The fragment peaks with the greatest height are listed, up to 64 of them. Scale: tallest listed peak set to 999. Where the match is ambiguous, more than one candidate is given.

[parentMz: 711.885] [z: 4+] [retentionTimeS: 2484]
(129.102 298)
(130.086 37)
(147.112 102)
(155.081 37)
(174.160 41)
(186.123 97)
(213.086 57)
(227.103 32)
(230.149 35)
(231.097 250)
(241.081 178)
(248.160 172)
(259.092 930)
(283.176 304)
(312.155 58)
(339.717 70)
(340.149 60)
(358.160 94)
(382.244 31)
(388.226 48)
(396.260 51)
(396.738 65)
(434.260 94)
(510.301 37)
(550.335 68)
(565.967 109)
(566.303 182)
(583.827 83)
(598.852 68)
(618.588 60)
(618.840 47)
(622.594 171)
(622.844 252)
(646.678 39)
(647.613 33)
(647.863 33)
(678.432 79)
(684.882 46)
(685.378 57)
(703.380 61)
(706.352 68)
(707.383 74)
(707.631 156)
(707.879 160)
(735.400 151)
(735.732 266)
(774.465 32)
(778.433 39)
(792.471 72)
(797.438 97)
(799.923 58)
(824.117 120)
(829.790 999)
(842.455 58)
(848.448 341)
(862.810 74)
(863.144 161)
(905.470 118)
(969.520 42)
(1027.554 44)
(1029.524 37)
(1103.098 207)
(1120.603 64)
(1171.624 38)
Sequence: EEVPGKPGIKNPETGDVVRPPVDSVTK
Confidence: 0.99
PTMs: none; Chemical formula: C124H206N34O42; Theoretical neutral mass: 2843.5029 Da; Share of listed intensity explained: 86%; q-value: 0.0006; Precursor neutral mass: 2843.511 Da
Annotated peaks: 129.102 (y1-H2O) | 130.086 (y1-NH3) | 147.112 (y1) | 155.081 (PG internal) | 186.123 (GK internal) | 227.103 (PE internal) | 230.149 (y2-H2O) | 231.097 (a2) | 241.081 (b2-H2O) | 248.160 (y2) | 259.092 (b2) | 283.176 (PGK internal) | 312.155 (b6-NH3(2+)) | 340.149 (b3-H2O) | 358.160 (b3) | 382.244 (VPGK internal) | 396.260 (KPGI internal) | 434.260 (y4) | 510.301 (PGIKN internal) | 550.335 (PGKPGI internal) | 565.967 (y16(3+)) | 566.303 (y16(3+) iso1) | 598.852 (y11(2+)) | 622.594 (y24(4+)) | 622.844 (y24(4+) iso1) | 646.678 (y18(3+)) | 684.882 (y13(2+)) | 685.378 (y13(2+) iso1) | 703.380 (y20(3+)) | 707.383 (parent-H2O(4+)) | 707.631 (parent-NH3(4+)) | 707.879 (parent-NH3(4+) iso1) | 735.400 (y14(2+)) | 735.732 (y21(3+)) | 778.433 (y22(3+)) | 797.438 (y23(3+)) | 799.923 (y15(2+)) | 829.790 (y24(3+)) | 842.455 (y8) | 848.448 (y16(2+)) | 862.810 (y25(3+)) | 863.144 (y25(3+) iso1) | 905.470 (y17(2+)) | 969.520 (y18(2+)) | 1103.098 (y21(2+))

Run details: The protease here was trypsin. Fragmented by HCD.